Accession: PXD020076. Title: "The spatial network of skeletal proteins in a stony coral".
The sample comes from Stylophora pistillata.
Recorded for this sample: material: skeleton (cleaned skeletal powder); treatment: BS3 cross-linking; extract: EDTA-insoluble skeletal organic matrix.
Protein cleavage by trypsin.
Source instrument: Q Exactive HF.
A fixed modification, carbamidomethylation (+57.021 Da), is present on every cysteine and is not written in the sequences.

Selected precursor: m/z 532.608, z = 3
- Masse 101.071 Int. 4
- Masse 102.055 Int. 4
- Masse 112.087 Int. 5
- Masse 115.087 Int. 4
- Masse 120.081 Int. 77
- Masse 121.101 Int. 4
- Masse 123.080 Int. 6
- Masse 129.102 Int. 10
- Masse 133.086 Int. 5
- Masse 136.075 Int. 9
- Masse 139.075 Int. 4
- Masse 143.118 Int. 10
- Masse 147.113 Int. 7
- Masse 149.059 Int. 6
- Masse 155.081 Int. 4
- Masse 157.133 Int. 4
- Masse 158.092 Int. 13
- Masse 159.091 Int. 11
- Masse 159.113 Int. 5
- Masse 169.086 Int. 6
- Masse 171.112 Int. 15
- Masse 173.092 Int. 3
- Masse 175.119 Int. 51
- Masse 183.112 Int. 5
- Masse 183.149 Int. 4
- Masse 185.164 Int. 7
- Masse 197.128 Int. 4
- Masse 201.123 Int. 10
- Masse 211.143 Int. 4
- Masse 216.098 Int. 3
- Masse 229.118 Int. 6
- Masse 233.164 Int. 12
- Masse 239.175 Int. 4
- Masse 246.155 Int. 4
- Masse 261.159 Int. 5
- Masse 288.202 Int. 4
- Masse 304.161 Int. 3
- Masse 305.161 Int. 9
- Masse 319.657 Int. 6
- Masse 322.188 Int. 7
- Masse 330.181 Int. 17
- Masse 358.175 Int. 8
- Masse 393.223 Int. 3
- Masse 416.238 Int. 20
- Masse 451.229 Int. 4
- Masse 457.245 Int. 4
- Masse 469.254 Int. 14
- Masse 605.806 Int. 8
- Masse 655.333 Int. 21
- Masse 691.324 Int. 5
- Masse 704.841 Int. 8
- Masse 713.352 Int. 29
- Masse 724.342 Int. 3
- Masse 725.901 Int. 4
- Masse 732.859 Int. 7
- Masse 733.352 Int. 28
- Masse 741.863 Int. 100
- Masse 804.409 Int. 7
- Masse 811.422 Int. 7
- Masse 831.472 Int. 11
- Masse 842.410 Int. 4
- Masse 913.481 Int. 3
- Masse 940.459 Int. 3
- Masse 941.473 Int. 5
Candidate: LGNTNREGVWFFR
Confidence in the match: very high
Modifications: none
Calculated mass: 1594.8005 Da
Intensity explained: 65%
Bonds covered: 10 of 12
Organism: Stylophora pistillata
Neutral mass: 1594.802 Da
Annotation: 741.863: y12++ | 120.081: imm F | 175.119: y1 | 713.352: y11++ | 733.352: y12-NH3++ | 655.333: y4 | 171.112: b2 | 469.254: y3 | 158.092: y1-NH3 | 159.091: imm W | 143.118: a2 | 305.161: y2-NH3 | 605.806: y9++ | 704.841: y11-NH3++ | 322.188: y2 | 811.422: y6 | 732.859: y12-H2O++ | 319.657: y4-NH3++ | 112.087: imm R-NH3 | 941.473: b9 | 842.410: b8 | 102.055: imm E | 216.098: internal NT | 913.481: a9 | 940.459: y7